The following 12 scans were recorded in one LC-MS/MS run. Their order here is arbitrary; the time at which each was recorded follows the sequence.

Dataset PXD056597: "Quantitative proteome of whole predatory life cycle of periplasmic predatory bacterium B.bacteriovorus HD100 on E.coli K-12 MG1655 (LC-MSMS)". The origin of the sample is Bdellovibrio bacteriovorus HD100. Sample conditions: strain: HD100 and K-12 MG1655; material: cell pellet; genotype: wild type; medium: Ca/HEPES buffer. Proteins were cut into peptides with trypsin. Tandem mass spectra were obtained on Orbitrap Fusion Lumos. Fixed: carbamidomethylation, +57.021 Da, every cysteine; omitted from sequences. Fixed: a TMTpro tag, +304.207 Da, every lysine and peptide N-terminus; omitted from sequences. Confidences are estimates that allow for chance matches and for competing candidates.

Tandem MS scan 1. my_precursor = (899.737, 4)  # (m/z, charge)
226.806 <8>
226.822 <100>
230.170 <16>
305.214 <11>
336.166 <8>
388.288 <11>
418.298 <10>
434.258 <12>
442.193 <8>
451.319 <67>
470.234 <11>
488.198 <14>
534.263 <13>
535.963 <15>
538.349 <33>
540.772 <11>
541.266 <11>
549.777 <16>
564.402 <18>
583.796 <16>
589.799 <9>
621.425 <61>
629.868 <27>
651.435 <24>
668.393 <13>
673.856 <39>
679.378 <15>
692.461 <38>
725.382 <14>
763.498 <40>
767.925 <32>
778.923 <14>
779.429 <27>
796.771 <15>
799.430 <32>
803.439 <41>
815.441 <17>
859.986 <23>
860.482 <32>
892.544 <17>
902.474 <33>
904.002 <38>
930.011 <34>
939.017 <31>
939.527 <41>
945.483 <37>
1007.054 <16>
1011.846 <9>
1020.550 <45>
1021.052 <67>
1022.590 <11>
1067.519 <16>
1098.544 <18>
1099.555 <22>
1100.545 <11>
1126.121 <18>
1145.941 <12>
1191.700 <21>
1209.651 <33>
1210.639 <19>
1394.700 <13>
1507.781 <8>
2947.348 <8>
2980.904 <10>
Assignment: ESGFTKFEAISAYPIHGMEEAAGIK
ID confidence: firm
Next best: none
What each peak is: y1 (451.319) | b13++ M+1 (1021.052) | y3 (621.425) | b13++ (1020.550) | b9++ (803.439) | b12++ M+1 (939.527) | y5 (763.498) | y10++ (673.856) | y4 (692.461) | b12-H2O++ (930.011) | y9 (1209.651) | b8++ (767.925) | b10++ M+1 (860.482) | b12++ (939.017) | b6++ (629.868) | b10++ (859.986) | y2 (564.402) | y6 (892.544) | b17+++ (815.441) | y12++ (778.923) | b4 (725.382) | b1 (434.258) | intact tag (305.214)
tR = 85.3 min

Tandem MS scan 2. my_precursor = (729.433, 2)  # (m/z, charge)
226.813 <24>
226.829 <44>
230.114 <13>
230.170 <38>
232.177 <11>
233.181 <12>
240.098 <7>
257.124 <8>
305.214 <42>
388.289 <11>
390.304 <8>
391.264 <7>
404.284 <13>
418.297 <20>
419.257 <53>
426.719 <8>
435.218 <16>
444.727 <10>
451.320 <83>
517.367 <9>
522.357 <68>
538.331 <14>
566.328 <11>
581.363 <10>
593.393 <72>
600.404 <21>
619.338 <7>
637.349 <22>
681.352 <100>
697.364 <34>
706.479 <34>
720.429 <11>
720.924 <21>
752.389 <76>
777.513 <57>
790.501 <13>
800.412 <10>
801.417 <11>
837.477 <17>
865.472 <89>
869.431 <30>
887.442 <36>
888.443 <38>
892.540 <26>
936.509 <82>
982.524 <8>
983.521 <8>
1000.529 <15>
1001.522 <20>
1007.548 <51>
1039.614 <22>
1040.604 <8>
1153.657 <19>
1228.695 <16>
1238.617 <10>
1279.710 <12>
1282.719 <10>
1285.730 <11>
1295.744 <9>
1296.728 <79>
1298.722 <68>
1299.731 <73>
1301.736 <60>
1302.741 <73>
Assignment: NFDALAAK
ID confidence: firm
Next best: none
What each peak is: b3 (681.352) | b5 (865.472) | y1 (451.320) | b6 (936.509) | b4 (752.389) | y3 (593.393) | y2 (522.357) | y5 (777.513) | b1 (419.257) | b7 (1007.548) | intact tag (305.214) | y4 (706.479) | y6 (892.540) | y7 (1039.614) | precursor-NH3++ (720.924) | a5 (837.477) | a2 (538.331) | precursor-H2O++ (720.429) | b2 (566.328) | a1 (391.264)
tR = 64.5 min

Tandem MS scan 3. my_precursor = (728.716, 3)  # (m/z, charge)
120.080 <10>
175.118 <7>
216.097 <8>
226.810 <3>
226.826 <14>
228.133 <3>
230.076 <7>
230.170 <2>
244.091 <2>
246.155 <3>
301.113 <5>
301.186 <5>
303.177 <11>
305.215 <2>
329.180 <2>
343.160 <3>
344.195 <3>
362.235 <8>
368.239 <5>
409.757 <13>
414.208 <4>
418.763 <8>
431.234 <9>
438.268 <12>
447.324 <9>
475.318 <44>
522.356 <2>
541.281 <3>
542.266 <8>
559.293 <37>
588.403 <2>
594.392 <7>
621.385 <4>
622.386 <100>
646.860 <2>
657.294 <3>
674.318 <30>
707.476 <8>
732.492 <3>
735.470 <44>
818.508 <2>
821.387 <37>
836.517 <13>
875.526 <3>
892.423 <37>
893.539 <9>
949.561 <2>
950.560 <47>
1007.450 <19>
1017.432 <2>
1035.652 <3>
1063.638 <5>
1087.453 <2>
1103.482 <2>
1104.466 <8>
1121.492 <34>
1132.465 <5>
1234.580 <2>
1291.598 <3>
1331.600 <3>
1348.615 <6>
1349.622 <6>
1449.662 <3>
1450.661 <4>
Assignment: GIFITGGINDAFDQQGAR
ID confidence: firm
Next best: none
What each peak is: b3 (622.386) | b7 (950.560) | b4 (735.470) | b2 (475.318) | y7 (821.387) | y8 (892.423) | y5 (559.293) | y10 (1121.492) | y6 (674.318) | y9 (1007.450) | b5 (836.517) | y3 (303.177) | immonium F (120.080) | b6 (893.539) | y4 (431.234) | a2 (447.324) | b1 (362.235) | int. TGG (216.097) | a4 (707.476) | y10-NH3 (1104.466) | y5-NH3 (542.266) | a3 (594.392) | y1 (175.118) | int. ND (230.076) | y13 M+1 (1349.622) | y13 (1348.615) | int. NDA (301.113) | b8 (1063.638) | y4-NH3 (414.208) | y14 M+1 (1450.661) | y14 (1449.662) | int. IND (343.160) | b6-H2O (875.526) | y12 (1291.598) | int. IN (228.133) | y6-NH3 (657.294) | y2 (246.155) | a8 (1035.652) | y13-NH3 (1331.600) | b5-H2O (818.508) | y11 (1234.580) | int. ITGG (329.180) | y10-H2O (1103.482) | intact tag (305.215) | int. DQ (244.091)
tR = 81.5 min

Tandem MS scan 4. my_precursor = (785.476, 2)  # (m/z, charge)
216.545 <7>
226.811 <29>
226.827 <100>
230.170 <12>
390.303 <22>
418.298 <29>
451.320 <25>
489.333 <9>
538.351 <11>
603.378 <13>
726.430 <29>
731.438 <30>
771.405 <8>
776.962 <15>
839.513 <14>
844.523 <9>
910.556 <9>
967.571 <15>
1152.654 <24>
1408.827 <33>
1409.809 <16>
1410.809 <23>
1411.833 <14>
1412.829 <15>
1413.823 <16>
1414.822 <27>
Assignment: IANGAISTSK
ID confidence: firm
Next best: none
What each peak is: b5 (731.438) | b1 (418.298) | y4 (726.430) | y1 (451.320) | y9 (1152.654) | a1 (390.303) | precursor-NH3++ (776.962) | y7 (967.571) | y5 (839.513) | b3 (603.378) | y2 (538.351) | b6 (844.523) | b2 (489.333) | y6 (910.556)
tR = 53.1 min

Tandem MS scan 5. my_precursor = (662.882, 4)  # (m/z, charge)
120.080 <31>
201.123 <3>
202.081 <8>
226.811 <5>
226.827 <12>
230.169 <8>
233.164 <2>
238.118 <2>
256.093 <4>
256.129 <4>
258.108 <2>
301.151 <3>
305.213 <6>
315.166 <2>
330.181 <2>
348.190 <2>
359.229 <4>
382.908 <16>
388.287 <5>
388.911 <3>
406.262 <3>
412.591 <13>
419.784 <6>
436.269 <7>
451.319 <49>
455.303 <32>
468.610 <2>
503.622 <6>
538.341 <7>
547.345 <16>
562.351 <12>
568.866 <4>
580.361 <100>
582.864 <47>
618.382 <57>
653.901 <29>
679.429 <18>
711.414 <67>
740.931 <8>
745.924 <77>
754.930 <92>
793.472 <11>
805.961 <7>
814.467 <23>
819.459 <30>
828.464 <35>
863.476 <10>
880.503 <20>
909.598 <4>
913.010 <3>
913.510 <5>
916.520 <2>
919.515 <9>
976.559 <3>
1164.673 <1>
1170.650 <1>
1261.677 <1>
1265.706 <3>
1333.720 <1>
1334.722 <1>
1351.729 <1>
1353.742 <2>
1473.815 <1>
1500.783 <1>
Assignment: TKAPSAAADSFISNVEK
ID confidence: firm
Next best: none
What each peak is: y2 (580.361) | b10++ (754.930) | b10-H2O++ (745.924) | b9++ (711.414) | b7++ (618.382) | y1 (451.319) | b6++ (582.864) | b11++ (828.464) | b3++ (455.303) | immonium F (120.080) | b11-H2O++ (819.459) | b8++ (653.901) | y5 (880.503) | y3 (679.429) | b5++ (547.345) | y2-H2O (562.351) | y4 (793.472) | y5-NH3 (863.476) | b13-H2O++ (919.515) | int. SN (202.081) | b5-H2O++ (538.341) | b2++ (419.784) | intact tag (305.213) | b3 (909.598) | int. APS (256.129) | y6-NH3 (976.559) | int. IS (201.123) | b1 (406.262) | int. SNV (301.151) | int. SFI-H2O (330.181) | int. AAD (258.108) | int. APS-H2O (238.118) | int. SFI (348.190) | int. ISN (315.166)
tR = 68.4 min

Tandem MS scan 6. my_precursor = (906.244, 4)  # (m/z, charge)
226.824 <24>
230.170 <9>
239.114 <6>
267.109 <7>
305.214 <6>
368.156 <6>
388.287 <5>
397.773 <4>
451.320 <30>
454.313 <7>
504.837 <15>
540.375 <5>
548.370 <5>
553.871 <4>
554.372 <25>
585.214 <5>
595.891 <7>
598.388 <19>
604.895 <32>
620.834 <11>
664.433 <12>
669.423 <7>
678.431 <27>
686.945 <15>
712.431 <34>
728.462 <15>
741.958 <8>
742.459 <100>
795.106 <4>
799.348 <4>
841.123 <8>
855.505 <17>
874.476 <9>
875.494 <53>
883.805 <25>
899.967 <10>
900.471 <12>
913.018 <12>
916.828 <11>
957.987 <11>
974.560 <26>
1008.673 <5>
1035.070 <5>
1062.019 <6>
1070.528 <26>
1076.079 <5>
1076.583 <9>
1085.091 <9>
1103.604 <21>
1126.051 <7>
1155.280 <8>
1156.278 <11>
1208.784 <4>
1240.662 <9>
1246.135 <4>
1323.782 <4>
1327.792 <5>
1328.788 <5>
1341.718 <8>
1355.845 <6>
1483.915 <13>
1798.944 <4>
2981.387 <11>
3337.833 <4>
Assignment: GKLTVTFQPENGGETITHEVYNFK
ID confidence: firm
Next best: none
What each peak is: b8++ (742.459) | y4 (875.494) | y3 (712.431) | b6++ (604.895) | y1 (451.320) | b7++ (678.431) | y5 (974.560) | b5++ (554.372) | y6 (1103.604) | y2 (598.388) | b10++ (855.505) | b4++ (504.837) | b8 (1483.915) | y13++ M+1 (900.471) | y7++ (620.834) | y13++ (899.967) | b15-NH3++ M+1 (1076.583) | y7 (1240.662) | y8 (1341.718) | b6-H2O++ (595.891) | int. HE (267.109) | b3++ (454.313) | b7-H2O++ (669.423) | int. THE (368.156) | intact tag (305.214) | b7 (1355.845) | int. TH (239.114) | b15-NH3++ (1076.079) | b4 (1008.673) | b6 (1208.784) | b2++ (397.773)
tR = 78.7 min

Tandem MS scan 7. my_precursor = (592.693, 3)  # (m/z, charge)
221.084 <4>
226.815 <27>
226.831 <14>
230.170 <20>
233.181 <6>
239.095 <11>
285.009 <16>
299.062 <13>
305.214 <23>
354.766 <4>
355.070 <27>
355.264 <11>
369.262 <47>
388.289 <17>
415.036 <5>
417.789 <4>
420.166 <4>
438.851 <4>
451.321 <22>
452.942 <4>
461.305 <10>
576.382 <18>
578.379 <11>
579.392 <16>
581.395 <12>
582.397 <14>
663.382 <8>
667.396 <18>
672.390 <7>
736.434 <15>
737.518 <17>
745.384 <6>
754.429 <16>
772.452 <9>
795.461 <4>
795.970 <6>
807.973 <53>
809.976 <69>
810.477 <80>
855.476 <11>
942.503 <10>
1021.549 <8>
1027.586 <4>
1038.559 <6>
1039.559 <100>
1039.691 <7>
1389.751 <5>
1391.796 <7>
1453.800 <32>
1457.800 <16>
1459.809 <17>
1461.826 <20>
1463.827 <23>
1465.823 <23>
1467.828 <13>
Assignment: KPSTSSEK
ID confidence: firm
Next best: none
What each peak is: y7 (1039.559) | b1++ (369.262) | intact tag (305.214) | y1 (451.321) | y3 (667.396) | b1 (737.518) | y4 (754.429) | y5 (855.476) | y6 (942.503) | b3++ (461.305) | b7++ (663.382) | y7-H2O (1021.549) | b2++ (417.789)
tR = 36.8 min

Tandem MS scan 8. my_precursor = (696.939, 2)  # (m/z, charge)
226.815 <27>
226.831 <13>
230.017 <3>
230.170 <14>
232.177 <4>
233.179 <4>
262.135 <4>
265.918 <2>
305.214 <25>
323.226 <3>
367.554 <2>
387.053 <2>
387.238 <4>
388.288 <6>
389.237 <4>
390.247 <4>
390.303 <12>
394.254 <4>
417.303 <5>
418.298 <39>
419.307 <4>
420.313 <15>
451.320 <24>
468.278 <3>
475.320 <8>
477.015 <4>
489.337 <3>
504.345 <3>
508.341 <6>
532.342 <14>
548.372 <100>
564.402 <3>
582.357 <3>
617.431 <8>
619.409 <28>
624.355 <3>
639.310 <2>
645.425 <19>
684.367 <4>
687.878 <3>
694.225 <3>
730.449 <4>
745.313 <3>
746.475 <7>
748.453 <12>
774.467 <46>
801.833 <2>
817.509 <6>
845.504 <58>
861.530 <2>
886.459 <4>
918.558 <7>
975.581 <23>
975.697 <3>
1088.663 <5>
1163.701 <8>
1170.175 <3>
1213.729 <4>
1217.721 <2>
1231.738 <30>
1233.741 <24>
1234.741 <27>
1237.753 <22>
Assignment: LGGLEAPK
ID confidence: firm
Next best: none
What each peak is: y2 (548.372) | b6 (845.504) | b5 (774.467) | b1 (418.298) | y3 (619.409) | intact tag (305.214) | y1 (451.320) | y7 (975.581) | b4 (645.425) | b3 (532.342) | y4 (748.453) | a1 (390.303) | b2 (475.320) | a4 (617.431) | a5 (746.475) | y6 (918.558) | a6 (817.509) | y4-H2O (730.449) | a3 (504.345) | y5 (861.530)
tR = 62.5 min

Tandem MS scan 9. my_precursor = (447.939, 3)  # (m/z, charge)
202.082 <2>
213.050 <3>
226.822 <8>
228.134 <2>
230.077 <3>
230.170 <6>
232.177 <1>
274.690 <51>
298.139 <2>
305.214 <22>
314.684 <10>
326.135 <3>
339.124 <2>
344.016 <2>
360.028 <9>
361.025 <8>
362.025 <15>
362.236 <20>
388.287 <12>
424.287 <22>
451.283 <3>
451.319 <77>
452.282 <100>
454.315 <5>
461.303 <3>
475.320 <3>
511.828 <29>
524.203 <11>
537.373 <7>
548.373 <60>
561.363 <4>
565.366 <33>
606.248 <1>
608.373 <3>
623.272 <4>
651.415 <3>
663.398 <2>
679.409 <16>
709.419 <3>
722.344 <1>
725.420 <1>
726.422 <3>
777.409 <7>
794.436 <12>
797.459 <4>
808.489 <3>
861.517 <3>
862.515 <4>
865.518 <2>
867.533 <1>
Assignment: LGFGDPK
ID confidence: good
Next best: none
What each peak is: y1 (451.319) | y2 (548.373) | y2++ (274.690) | intact tag (305.214) | b4 (679.409) | b5 (794.436) | b2 (475.320) | a4 (651.415) | y3 (663.398)
tR = 58.8 min

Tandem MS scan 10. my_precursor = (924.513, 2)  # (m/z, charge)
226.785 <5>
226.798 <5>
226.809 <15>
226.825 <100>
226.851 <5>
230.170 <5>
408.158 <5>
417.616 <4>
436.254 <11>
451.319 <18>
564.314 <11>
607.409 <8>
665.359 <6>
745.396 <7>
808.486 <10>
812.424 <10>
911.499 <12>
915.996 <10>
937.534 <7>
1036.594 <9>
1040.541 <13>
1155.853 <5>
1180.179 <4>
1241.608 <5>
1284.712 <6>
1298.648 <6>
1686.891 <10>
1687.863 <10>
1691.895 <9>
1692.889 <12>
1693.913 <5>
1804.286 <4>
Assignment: MQTFVESNGVK
ID confidence: firm
Next best: none
What each peak is: y1 (451.319) | b6 (1040.541) | b5 (911.499) | b1 (436.254) | b2 (564.314) | b4 (812.424) | precursor-NH3++ (915.996) | y5 (808.486) | y7 (1036.594) | y3 (607.409) | y6 (937.534) | b9 (1298.648) | b3 (665.359) | y9 (1284.712) | b8 (1241.608)
tR = 65.2 min

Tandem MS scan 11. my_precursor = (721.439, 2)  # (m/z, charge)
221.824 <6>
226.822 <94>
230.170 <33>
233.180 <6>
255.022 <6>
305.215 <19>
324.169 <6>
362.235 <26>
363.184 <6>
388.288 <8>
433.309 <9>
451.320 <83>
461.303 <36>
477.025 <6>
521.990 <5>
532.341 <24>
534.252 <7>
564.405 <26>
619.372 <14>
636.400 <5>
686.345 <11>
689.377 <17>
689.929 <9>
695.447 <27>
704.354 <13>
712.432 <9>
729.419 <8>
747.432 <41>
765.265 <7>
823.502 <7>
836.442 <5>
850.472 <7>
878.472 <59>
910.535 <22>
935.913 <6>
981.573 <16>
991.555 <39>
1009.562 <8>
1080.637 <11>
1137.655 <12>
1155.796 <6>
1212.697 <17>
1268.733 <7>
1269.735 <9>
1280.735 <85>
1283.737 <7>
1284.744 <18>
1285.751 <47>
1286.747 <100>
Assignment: GVASQMIK
ID confidence: firm
Next best: none
What each peak is: y1 (451.320) | b6 (878.472) | b5 (747.432) | b7 (991.555) | b2 (461.303) | y3 (695.447) | b1 (362.235) | y2 (564.405) | b3 (532.341) | y5 (910.535) | intact tag (305.215) | y6 (981.573) | b4 (619.372) | y7 (1080.637) | a2 (433.309) | precursor-H2O++ (712.432) | b5-H2O (729.419) | a6 (850.472) | y4 (823.502)
tR = 56.5 min

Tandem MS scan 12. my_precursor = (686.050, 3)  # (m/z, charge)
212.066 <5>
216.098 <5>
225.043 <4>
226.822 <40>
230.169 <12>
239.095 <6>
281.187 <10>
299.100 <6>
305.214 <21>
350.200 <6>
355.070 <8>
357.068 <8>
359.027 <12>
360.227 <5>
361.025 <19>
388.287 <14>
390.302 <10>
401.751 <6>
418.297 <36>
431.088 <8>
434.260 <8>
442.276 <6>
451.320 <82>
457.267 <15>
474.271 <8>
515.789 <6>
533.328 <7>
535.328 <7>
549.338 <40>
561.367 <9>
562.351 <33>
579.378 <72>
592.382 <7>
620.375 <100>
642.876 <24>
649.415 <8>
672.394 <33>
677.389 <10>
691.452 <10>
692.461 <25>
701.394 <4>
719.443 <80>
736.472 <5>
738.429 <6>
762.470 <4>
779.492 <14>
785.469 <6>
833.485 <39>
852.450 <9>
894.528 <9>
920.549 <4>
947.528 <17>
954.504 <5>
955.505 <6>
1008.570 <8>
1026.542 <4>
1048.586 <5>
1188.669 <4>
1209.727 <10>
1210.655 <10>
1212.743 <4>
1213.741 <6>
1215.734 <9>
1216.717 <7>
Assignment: IMAVNNTNDSLQK
ID confidence: firm
Next best: none
What each peak is: b3 (620.375) | y1 (451.320) | b4 (719.443) | y2 (579.378) | b2 (549.338) | b5 (833.485) | b1 (418.297) | y2-NH3 (562.351) | y3 (692.461) | intact tag (305.214) | b6 (947.528) | y4 (779.492) | a4 (691.452) | a1 (390.302) | y5 (894.528) | y2-H2O (561.367) | y6 (1008.570) | a3 (592.382) | int. NT (216.098) | y4-NH3 (762.470)
tR = 62.6 min